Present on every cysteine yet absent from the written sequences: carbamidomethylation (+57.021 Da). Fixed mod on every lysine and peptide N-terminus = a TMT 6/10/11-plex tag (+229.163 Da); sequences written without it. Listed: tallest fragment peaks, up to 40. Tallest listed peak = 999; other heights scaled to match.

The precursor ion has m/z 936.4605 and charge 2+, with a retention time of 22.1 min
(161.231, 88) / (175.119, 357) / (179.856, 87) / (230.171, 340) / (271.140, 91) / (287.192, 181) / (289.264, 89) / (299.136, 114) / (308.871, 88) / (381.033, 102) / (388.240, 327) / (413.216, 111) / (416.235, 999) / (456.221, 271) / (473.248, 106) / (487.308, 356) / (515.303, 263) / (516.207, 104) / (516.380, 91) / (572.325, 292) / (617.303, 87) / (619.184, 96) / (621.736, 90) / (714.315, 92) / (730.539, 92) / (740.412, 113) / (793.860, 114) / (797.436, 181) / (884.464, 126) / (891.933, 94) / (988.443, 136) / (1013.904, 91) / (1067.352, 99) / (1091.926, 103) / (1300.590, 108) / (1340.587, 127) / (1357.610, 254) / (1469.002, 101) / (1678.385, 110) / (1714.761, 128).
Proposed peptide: GEVGPAGSP[Oxidation]GSNGSP[Oxidation]GQR
Match probability: 70%
Identified fragments:
175.119	y1 +R
473.248	y4 +P[Oxidation]GQ
617.303	y6 +GS
988.443	y10
1300.590	y14
1357.610	y15 +G
287.192	b1 +G
416.235	b2 +E
515.303	b3 +V
572.325	b4 +G
740.412	b6 +PA
797.436	b7 +G
884.464	b8 +S
456.221	y4-NH3
714.315	y7-NH3
1340.587	y15-NH3
388.240	a2
487.308	a3
299.136	internal P[Oxidation]GQ
516.207	internal P[Oxidation]GSNGS
230.171	tag ion

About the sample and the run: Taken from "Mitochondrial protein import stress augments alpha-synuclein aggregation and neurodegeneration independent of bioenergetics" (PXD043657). The biological source of the sample is Mus musculus. Sample details: material: spinal cord, Triton X-100 insoluble fraction; extract: 0.5% Triton X-100 insoluble fraction. Proteins were proteolysed with trypsin. The mass spectrometer was Orbitrap Fusion Lumos.